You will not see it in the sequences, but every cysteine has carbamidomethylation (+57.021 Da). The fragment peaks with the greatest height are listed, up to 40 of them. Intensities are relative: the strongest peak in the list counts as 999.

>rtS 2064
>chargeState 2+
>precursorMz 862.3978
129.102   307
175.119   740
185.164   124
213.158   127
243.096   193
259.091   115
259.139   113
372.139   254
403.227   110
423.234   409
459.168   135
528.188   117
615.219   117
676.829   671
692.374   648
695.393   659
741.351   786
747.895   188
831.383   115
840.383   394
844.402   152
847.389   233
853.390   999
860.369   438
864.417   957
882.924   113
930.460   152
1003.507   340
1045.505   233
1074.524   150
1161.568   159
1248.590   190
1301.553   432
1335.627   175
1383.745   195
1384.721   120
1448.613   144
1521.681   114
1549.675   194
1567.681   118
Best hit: [+42.0106]-AEESSSARPTNEFTR, probability 99%
Molecular formula: C70H110N22O29
Monoisotopic mass: 1722.7809 Da
Precursor mass error: +0.1 ppm
Intensity explained: 66%
Backbone bonds with an ion: 7 of 14
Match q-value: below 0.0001
Taxon: Nasonia vitripennis
Observed mass: 1722.781 Da
Residues the ladder does not order: A1-E2, S5-R8, P9-E12
Peak labels:
mz,ion
175.119,y1
423.234,y3
864.417,y7
676.829,y12(2+)
741.351,y13(2+)
243.096,b2
372.139,b3
459.168,b4
860.369,b8
1301.553,b12
1448.613,b13
1549.675,b14
259.139,y2-NH3
847.389,y7-NH3
1074.524,y9-NH3
1161.568,y10-NH3
1248.590,y11-NH3
1335.627,y12-NH3
528.188,b5-H2O
615.219,b6-H2O
1521.681,a14
853.390,parent-H2O(2+)
259.091,int(EE)

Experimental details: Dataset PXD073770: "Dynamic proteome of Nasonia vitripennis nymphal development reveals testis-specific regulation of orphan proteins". Sample from Nasonia vitripennis. Digestion enzyme: trypsin. Measurements were performed with Q Exactive HF as the instrument.